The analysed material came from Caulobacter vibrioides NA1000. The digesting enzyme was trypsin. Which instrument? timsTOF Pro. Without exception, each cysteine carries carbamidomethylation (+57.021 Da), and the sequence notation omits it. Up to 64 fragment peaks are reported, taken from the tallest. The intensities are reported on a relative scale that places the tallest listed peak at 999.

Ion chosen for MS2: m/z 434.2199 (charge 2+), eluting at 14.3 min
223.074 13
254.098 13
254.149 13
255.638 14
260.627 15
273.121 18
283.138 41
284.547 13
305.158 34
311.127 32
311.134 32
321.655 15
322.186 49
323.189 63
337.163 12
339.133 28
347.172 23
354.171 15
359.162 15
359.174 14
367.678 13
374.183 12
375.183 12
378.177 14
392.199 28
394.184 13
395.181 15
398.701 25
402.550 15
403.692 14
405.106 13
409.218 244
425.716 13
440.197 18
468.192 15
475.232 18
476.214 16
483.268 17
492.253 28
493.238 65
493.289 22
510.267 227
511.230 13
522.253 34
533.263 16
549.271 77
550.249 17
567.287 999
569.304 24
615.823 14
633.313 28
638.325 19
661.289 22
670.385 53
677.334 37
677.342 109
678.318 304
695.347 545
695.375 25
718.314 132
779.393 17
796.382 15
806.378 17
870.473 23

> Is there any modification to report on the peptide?
No, none to report.

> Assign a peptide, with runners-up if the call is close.
1. ATQGTSFR | 0.99

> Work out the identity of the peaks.
ion	m/z
y(5)	567.287
y(6)	695.347
y(6)-17	678.318
y(3)	409.218
y(4)	510.267
y(5)-18	549.271
y(4)-17	493.238
y(2)	322.186
b(3)-18	283.138
y(6)-18	677.334
y(2)-17	305.158
y(4)-18	492.253
y(3)-17	392.199
y(7)^2+	398.701
y(7)	796.382
y(4)^2+	255.638